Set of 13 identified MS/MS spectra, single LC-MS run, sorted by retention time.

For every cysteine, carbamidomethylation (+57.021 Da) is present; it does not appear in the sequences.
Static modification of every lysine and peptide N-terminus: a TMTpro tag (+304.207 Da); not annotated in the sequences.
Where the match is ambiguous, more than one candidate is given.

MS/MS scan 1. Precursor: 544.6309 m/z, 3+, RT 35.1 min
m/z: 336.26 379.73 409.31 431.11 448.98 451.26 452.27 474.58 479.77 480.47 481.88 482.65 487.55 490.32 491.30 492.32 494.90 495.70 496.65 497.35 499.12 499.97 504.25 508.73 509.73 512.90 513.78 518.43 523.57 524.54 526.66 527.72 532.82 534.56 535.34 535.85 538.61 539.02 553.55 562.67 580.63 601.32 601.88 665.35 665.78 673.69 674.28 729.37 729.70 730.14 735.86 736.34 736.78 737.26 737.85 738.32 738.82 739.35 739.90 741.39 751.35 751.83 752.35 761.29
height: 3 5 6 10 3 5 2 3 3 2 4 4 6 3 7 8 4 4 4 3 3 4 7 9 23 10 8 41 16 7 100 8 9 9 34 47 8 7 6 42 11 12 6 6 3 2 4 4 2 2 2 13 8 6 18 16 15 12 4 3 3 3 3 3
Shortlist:
- RPAELSGGEQQR, probable, 90%
Ion assignments:
  431.11 y3
  508.73 b7++
  601.32 b9++ or a3
  674.28 y6
  761.29 y7

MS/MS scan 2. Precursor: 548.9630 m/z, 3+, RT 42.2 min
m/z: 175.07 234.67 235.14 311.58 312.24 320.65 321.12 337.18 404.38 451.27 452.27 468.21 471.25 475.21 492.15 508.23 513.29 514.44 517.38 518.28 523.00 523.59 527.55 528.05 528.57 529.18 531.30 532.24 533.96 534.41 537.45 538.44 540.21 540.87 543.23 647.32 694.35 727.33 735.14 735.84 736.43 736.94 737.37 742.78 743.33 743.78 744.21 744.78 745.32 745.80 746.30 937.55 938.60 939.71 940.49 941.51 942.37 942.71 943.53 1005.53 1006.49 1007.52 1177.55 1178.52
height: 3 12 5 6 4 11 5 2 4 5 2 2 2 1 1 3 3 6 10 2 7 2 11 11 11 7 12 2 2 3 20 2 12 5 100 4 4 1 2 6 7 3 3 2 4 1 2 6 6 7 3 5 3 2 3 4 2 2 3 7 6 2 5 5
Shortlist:
- LGLSQSDGDHRR, probable, 90%
Ion assignments:
  175.07 y1
  234.67 y3++
  320.65 y5++
  451.27 y3-NH3
  452.27 y3-NH3 iso1
  543.23 precursor-H2O+++
  735.84 b11++
  1005.53 b7
  1177.55 b9

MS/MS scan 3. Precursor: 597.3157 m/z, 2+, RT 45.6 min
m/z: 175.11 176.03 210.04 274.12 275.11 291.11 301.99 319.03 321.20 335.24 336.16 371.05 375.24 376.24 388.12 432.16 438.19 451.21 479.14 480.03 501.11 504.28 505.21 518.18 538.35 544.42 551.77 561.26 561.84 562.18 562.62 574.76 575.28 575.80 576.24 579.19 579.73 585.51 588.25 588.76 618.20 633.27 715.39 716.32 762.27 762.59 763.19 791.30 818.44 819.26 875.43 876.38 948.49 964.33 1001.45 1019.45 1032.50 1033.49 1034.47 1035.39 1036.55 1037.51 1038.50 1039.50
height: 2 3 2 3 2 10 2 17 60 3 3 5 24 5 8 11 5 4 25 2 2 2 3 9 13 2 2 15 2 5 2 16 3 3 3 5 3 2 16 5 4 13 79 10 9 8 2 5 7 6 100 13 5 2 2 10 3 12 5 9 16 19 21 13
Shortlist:
- AQEEWAR, probable, 90%
Ion assignments:
  175.11 y1
  376.24 b1
  432.16 y3
  504.28 b2
  561.26 y4
  588.25 precursor-H2O++
  633.27 b3
  762.27 b4
  818.44 y6
  948.49 b5
  1001.45 b6-H2O
  1019.45 b6

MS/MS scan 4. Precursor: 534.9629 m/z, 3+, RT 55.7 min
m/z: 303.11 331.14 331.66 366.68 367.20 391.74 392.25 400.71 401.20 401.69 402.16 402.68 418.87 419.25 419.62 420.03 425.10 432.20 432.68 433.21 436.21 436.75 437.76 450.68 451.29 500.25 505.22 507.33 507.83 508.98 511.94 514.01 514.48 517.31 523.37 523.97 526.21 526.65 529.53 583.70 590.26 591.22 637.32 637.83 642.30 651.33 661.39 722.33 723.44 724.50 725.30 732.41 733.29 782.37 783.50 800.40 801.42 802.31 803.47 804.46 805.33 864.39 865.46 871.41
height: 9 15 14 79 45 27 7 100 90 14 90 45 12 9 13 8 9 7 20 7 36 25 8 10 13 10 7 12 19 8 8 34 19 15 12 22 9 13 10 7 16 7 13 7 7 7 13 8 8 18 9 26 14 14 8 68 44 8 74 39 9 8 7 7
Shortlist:
- ENLAAPIGTEQR, confident, 99%
Ion assignments:
  303.11 y2
  400.71 y7++
  432.20 y3
  436.21 y8++
  450.68 b6++
  507.33 b7++
  590.26 y5
  591.22 y5 iso1
  661.39 b3
  732.41 b4
  733.29 b4 iso1
  800.40 y7
  801.42 y7 iso1
  803.47 b5
  804.46 b5 iso1
  871.41 y8

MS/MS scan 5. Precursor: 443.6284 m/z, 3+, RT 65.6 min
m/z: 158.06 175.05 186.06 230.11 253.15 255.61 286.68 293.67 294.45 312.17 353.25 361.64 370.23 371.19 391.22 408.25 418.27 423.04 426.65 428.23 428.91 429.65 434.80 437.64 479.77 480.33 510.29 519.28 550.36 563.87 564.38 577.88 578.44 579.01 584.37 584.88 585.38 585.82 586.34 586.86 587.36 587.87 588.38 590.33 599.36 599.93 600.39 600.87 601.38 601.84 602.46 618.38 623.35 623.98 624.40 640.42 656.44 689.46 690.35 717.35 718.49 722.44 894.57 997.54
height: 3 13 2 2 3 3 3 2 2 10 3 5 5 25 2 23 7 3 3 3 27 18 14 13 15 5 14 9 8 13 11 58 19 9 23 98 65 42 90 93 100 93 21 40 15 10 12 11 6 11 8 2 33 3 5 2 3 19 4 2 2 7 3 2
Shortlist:
- LTAVLRPVR, confident, 99%
Ion assignments:
  158.06 y1-NH3
  175.05 y1
  353.25 y3-H2O
  370.23 y6++
  371.19 y3
  418.27 b1
  437.64 precursor-H2O+++
  479.77 b6++
  510.29 y4-NH3
  519.28 b2
  577.88 b8++
  590.33 b3
  640.42 y5
  689.46 b4
  690.35 b4 iso1
  722.44 y6-NH3

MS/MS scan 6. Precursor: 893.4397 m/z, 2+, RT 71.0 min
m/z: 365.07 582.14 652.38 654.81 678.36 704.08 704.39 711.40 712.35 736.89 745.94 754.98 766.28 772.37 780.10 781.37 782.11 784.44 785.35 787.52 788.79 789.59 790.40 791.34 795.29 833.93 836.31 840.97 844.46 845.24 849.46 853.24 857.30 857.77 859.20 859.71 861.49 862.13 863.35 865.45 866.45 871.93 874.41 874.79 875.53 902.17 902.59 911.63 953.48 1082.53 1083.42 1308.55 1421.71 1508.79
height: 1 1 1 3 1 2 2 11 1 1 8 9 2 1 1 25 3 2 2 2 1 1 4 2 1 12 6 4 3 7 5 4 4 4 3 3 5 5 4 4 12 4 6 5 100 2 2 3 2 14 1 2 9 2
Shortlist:
- TFVGEDEPELSAST, probable, 90%
Ion assignments:
  704.39 y7
  953.48 b6
  1082.53 b7
  1083.42 b7 iso1
  1308.55 b9
  1421.71 b10
  1508.79 b11

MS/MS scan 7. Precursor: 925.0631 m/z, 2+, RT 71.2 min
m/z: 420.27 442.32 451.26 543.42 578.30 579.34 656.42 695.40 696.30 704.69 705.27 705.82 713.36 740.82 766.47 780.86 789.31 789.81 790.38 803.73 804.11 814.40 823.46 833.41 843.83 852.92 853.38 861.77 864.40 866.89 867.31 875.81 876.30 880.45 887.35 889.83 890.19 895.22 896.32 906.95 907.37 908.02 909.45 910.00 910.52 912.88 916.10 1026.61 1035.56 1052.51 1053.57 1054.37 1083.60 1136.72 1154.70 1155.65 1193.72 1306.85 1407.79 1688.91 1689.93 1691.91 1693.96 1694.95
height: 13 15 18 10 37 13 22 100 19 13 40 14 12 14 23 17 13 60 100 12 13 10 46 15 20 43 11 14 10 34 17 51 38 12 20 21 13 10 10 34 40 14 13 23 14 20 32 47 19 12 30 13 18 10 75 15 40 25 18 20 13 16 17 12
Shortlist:
- HTIGTIVGAPFK, confident, 99%
Ion assignments:
  442.32 b1
  451.26 y1
  543.42 b2
  578.30 b9++
  656.42 b3
  695.40 y3
  696.30 y3 iso1
  704.69 y11++
  713.36 b4
  766.47 y4
  814.40 b5
  823.46 y5
  909.45 b6-H2O
  916.10 precursor-H2O++
  1026.61 b7
  1035.56 y7
  1083.60 b8
  1136.72 y8
  1154.70 b9
  1155.65 b9 iso1
  1193.72 y9
  1306.85 y10
  1407.79 y11

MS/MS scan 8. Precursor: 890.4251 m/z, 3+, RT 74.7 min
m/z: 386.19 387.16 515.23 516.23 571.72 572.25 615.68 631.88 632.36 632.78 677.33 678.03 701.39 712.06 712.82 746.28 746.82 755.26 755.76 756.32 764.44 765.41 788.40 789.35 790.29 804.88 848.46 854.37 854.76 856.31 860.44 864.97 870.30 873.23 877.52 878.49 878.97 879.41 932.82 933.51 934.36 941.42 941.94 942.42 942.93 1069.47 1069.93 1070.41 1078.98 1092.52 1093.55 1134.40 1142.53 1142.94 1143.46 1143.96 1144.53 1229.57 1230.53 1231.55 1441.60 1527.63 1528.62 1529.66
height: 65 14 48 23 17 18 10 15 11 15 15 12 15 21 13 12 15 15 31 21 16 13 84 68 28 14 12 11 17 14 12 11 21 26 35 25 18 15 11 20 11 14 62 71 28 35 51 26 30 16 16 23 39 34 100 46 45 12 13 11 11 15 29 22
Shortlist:
- GWESLGGTCTSSPSAVSWEPNR, confident, 99%
Ion assignments:
  386.19 y3
  387.16 y3 iso1
  515.23 y4
  615.68 y11++
  677.33 b3
  701.39 y5
  712.06 b11-H2O++
  764.44 b4
  788.40 y6
  856.31 b14++
  877.52 b5
  878.49 b5 iso1
  941.94 b16++
  1092.52 b8
  1142.53 y10
  1142.94 b19++
  1229.57 y11
  1527.63 b12

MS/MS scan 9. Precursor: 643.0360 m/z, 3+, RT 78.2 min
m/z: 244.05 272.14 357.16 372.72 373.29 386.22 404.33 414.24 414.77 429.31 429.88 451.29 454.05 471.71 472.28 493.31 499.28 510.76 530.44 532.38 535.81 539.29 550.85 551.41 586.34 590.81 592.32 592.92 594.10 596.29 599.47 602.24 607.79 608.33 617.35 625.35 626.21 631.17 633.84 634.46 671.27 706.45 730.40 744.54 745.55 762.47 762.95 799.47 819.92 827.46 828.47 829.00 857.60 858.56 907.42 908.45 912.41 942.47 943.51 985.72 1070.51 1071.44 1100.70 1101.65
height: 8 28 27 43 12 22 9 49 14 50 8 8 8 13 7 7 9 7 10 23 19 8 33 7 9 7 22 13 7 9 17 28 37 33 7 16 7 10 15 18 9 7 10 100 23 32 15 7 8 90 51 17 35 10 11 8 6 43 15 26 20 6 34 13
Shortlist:
- VQLVLQDPSGSLNPR, confident, 99%
Ion assignments:
  272.14 y2
  386.22 y3
  404.33 b1
  414.24 y8++
  471.71 y9++
  493.31 b6++
  499.28 y4
  532.38 b2
  535.81 y10++
  550.85 b7++
  586.34 y5
  592.32 y11++
  599.47 b8++
  617.35 a3
  625.35 y6-H2O
  626.21 y6-H2O iso1
  671.27 b10++
  730.40 y7
  744.54 b4
  745.55 b4 iso1
  762.47 y14++
  827.46 y8
  857.60 b5
  858.56 b5 iso1
  942.47 y9
  943.51 y9 iso1
  985.72 b6
  1070.51 y10
  1071.44 y10 iso1
  1100.70 b7
  1101.65 b7 iso1

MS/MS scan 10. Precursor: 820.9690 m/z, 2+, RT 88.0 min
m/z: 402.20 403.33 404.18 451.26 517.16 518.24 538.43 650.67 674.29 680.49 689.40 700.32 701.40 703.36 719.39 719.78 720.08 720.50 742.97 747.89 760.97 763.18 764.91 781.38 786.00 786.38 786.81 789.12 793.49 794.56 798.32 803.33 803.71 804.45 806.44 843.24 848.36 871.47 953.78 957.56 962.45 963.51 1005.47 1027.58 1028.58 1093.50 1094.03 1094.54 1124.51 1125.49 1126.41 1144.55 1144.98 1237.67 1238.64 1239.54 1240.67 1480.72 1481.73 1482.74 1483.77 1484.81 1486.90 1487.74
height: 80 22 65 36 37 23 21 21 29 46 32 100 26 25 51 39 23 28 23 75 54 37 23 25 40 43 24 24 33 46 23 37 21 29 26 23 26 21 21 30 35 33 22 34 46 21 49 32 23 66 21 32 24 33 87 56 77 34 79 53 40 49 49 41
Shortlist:
- VLYLYAPDGLGR, probable, 90%
Ion assignments:
  402.20 y4
  403.33 y4 iso1
  404.18 b1
  517.16 y5 or b2
  680.49 b3
  793.49 b4
  848.36 y8
  1027.58 b6
  1124.51 y10 or b7
  1237.67 y11

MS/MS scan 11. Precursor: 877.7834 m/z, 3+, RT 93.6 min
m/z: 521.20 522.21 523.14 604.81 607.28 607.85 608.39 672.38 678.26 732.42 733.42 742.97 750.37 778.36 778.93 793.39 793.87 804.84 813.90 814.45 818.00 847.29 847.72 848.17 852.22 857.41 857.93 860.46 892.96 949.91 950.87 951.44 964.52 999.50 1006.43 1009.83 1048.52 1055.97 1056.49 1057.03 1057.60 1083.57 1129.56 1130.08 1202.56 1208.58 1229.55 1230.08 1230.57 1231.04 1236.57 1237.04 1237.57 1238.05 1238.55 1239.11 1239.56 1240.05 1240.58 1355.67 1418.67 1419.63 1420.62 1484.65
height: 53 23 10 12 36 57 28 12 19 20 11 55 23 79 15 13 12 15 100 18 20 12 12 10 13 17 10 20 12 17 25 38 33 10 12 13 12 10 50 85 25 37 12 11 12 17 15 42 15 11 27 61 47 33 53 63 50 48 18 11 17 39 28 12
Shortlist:
- AVAADRPLDEIEQALVDACDR, probable, 90%
Ion assignments:
  521.20 y4
  522.21 y4 iso1
  607.28 b9++
  732.42 b5
  733.42 b5 iso1
  793.39 b12++
  857.41 b13++
  892.96 b14++
  950.87 y16++
  1056.49 b17++
  1229.55 b20++
  1418.67 y12

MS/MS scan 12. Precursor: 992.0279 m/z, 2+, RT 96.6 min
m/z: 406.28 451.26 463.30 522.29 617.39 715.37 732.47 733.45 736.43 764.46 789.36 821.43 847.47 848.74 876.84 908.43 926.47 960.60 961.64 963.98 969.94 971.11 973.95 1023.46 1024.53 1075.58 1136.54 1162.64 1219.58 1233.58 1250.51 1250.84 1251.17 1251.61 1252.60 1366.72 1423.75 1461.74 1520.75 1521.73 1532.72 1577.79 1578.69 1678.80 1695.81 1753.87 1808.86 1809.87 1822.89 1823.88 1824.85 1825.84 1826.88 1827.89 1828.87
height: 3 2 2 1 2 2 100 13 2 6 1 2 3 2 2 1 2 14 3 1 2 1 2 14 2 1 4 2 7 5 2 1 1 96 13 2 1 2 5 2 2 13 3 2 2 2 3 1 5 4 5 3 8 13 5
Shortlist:
- TGPGFGSDIDPLAYLR, confident, 99%
Ion assignments:
  406.28 b1
  451.26 y3
  463.30 b2
  522.29 y4
  715.37 y6-NH3
  732.47 y6
  733.45 y6 iso1
  764.46 b5
  821.43 b6
  847.47 y7
  908.43 b7
  960.60 y8
  961.64 y8 iso1
  1023.46 b8
  1024.53 b8 iso1
  1136.54 b9
  1162.64 y10
  1219.58 y11
  1233.58 b10-H2O
  1251.61 b10
  1252.60 b10 iso1
  1366.72 y12
  1461.74 b12
  1520.75 y14
  1521.73 y14 iso1
  1532.72 b13
  1577.79 y15
  1578.69 y15 iso1
  1695.81 b14
  1808.86 b15
  1809.87 b15 iso1

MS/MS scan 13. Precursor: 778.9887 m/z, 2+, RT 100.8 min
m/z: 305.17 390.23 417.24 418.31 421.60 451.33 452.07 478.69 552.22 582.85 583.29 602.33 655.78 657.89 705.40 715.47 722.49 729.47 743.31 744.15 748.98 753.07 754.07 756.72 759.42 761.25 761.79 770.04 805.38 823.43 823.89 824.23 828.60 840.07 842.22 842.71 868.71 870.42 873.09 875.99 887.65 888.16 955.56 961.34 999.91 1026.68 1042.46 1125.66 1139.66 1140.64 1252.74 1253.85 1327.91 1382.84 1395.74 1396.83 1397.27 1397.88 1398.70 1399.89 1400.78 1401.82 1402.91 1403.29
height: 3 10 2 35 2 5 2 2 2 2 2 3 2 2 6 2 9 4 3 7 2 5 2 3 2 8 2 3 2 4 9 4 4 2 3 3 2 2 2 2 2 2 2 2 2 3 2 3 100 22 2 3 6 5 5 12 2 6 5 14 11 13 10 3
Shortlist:
- LPTLLLAVGAER, confident, 99%
Ion assignments:
  390.23 a1
  418.31 b1
  602.33 y6
  715.47 y7
  729.47 b4
  770.04 precursor-H2O++
  828.60 y8
  842.71 b5
  955.56 b6
  1026.68 b7
  1125.66 b8
  1139.66 y11
  1140.64 y11 iso1
  1253.85 b10
  1382.84 b11

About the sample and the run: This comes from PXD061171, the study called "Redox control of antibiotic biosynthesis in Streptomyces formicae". The sample was prepared from Streptomyces formicae. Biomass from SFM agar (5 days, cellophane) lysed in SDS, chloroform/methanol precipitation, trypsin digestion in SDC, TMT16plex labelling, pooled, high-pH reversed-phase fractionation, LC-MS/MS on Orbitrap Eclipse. Sample conditions: material: whole-cell biomass; medium: SFM agar; time: 5 days growth. Enzyme: trypsin. MS instrument: Orbitrap Eclipse | fragmentation: CID. Fragment tolerance: 0.5 m/z.